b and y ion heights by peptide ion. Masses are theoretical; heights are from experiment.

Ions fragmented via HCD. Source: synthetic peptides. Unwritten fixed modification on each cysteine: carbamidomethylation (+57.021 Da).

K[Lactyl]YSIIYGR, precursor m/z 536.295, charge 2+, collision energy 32
(175.119,85%) y(1)
(232.140,12%) y(2)
(364.187,22%) b(2)
(395.204,15%) y(3)
(420.729,5%) b(6)^2
(451.219,18%) b(3)
(508.288,35%) y(4)
(564.303,1%) b(4)
(621.372,24%) y(5)
(677.387,1%) b(5)
(708.404,100%) y(6)
(840.450,1%) b(6)
(871.467,37%) y(7)

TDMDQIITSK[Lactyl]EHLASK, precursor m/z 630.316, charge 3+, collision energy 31
(147.113,61%) y(1)
(217.082,100%) b(2)
(234.145,12%) y(2)
(305.182,14%) y(3)
(348.122,8%) b(3)
(418.266,6%) y(4)
(442.745,9%) y(7)^2
(463.149,6%) b(4)
(486.261,42%) y(8)^2
(536.785,38%) y(9)^2
(555.325,17%) y(5)
(591.208,8%) b(5)
(593.327,59%) y(10)^2
(684.367,11%) y(6)
(704.292,5%) b(6)
(713.899,4%) y(12)^2
(771.412,12%) y(13)^2
(828.401,11%) b(14)^2
(836.932,12%) y(14)^2
(884.484,11%) y(7)
(971.516,39%) y(8)
(1005.456,1%) b(9)
(1072.563,50%) y(9)
(1185.647,30%) y(10)
(1298.731,3%) y(11)

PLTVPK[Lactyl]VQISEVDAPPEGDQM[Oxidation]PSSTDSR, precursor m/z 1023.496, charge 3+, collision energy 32
(175.119,7%) y(1)
(211.144,6%) b(2)
(262.151,20%) y(2)
(312.192,6%) b(3)
(375.175,2%) y(7)^2
(377.178,6%) y(3)
(404.252,1%) b(7)^2
(411.260,10%) b(4)
(448.693,1%) y(8)^2
(468.282,1%) b(8)^2
(478.226,7%) y(4)
(508.313,1%) b(5)
(512.722,1%) y(9)^2
(524.824,6%) b(9)^2
(565.258,2%) y(5)
(568.340,6%) b(10)^2
(652.290,2%) y(6)
(708.429,6%) b(6)
(711.794,9%) y(13)^2
(749.342,29%) y(7)
(760.320,100%) y(14)^2
(795.839,2%) y(15)^2
(807.497,7%) b(7)
(853.352,1%) y(16)^2
(896.378,4%) y(8)
(935.556,4%) b(8)
(967.408,5%) y(18)^2
(1023.026,16%) b(19)^2
(1048.640,4%) b(9)
(1067.466,2%) y(20)^2
(1135.672,1%) b(10)
(1139.463,3%) y(10)
(1196.485,1%) y(11)
(1264.715,1%) b(11)
(1296.131,1%) b(24)^2
(1325.527,1%) y(12)
(1422.580,11%) y(13)
(1478.810,2%) b(13)
(1519.633,7%) y(14)
(1549.847,3%) b(14)
(1590.670,1%) y(15)
(1705.697,3%) y(16)

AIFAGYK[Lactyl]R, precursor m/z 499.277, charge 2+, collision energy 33
(175.119,11%) y(1)
(185.128,27%) b(2)
(298.164,1%) y(4)^2
(332.197,9%) b(3)
(333.682,1%) y(5)^2
(375.235,5%) y(2)
(403.234,1%) b(4)
(407.216,2%) y(6)^2
(538.298,8%) y(3)
(595.320,84%) y(4)
(666.357,72%) y(5)
(813.425,100%) y(6)
(926.509,1%) y(7)

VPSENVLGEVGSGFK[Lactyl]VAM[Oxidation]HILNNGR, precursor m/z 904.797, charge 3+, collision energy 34
(175.119,41%) y(1)
(197.128,30%) b(2)
(232.140,16%) y(2)
(284.160,12%) b(3)
(346.183,19%) y(3)
(412.230,18%) y(7)^2
(413.203,15%) b(4)
(460.226,40%) y(4)
(485.748,9%) y(8)^2
(521.267,8%) y(9)^2
(527.246,98%) b(5)
(570.801,8%) y(10)^2
(573.310,100%) y(5)
(626.314,44%) b(6)
(670.859,14%) y(11)^2
(686.394,49%) y(6)
(739.398,15%) b(7)
(772.904,11%) y(13)^2
(796.420,7%) b(8)
(816.420,8%) y(14)^2
(823.453,66%) y(7)
(844.930,24%) y(15)^2
(894.465,26%) y(16)^2
(925.463,28%) b(9)
(970.489,23%) y(8)
(987.497,64%) y(18)^2
(1024.531,16%) b(10)
(1041.526,70%) y(9)
(1044.039,39%) y(19)^2
(1081.552,6%) b(11)
(1093.573,8%) y(20)^2
(1140.594,40%) y(10)
(1225.606,9%) b(13)
(1258.632,9%) y(23)^2
(1340.710,17%) y(11)
(1372.674,8%) b(14)
(1544.800,7%) y(13)
(1688.854,13%) y(15)

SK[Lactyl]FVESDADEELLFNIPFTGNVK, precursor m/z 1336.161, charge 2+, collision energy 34
(147.113,22%) y(1)
(246.181,26%) y(2)
(288.155,54%) b(2)
(360.224,5%) y(3)
(417.246,13%) y(4)
(435.224,53%) b(3)
(518.293,14%) y(5)
(534.292,5%) b(4)
(663.335,4%) b(5)
(665.362,6%) y(6)
(750.367,2%) b(6)
(762.414,100%) y(7)
(865.394,3%) b(7)
(875.499,11%) y(8)
(989.541,10%) y(9)
(1051.458,2%) b(9)
(1136.610,11%) y(10)
(1249.694,5%) y(11)

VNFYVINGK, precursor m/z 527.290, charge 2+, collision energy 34
(147.113,14%) y(1)
(204.134,19%) y(2)
(214.119,100%) b(2)
(318.177,64%) y(3)
(361.187,11%) b(3)
(431.261,75%) y(4)
(524.250,12%) b(4)
(530.330,83%) y(5)
(693.393,67%) y(6)
(840.461,51%) y(7)
(850.446,4%) b(7)
(954.504,22%) y(8)

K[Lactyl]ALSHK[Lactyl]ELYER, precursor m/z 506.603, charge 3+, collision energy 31
(175.119,100%) y(1)
(272.160,42%) b(2)
(304.162,31%) y(2)
(305.171,8%) b(5)^2
(385.245,6%) b(3)
(405.229,24%) b(6)^2
(455.237,8%) y(6)^2
(467.225,38%) y(3)
(469.751,2%) b(7)^2
(523.767,33%) y(7)^2
(526.293,5%) b(8)^2
(567.283,37%) y(8)^2
(580.309,27%) y(4)
(609.336,12%) b(5)
(623.825,44%) y(9)^2
(659.344,76%) y(10)^2
(709.352,36%) y(5)
(909.468,32%) y(6)
(938.494,1%) b(7)
(1046.526,2%) y(7)
(1133.559,5%) y(8)

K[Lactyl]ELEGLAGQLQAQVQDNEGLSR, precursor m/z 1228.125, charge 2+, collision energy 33
(175.119,36%) y(1)
(262.151,24%) y(2)
(330.166,93%) b(2)
(375.235,5%) y(3)
(432.257,61%) y(4)
(443.250,73%) b(3)
(561.299,8%) y(5)
(572.293,13%) b(4)
(629.314,24%) b(5)
(675.342,79%) y(6)
(742.398,16%) b(6)
(790.369,55%) y(7)
(813.435,23%) b(7)
(870.457,8%) b(8)
(918.428,76%) y(8)
(998.515,14%) b(9)
(1017.496,59%) y(9)
(1145.555,44%) y(10)
(1216.592,97%) y(11)
(1344.650,72%) y(12)
(1438.754,8%) b(13)
(1457.734,77%) y(13)
(1585.793,13%) y(14)
(1642.814,100%) y(15)
(1713.851,54%) y(16)
(1826.936,9%) y(17)
(1883.957,32%) y(18)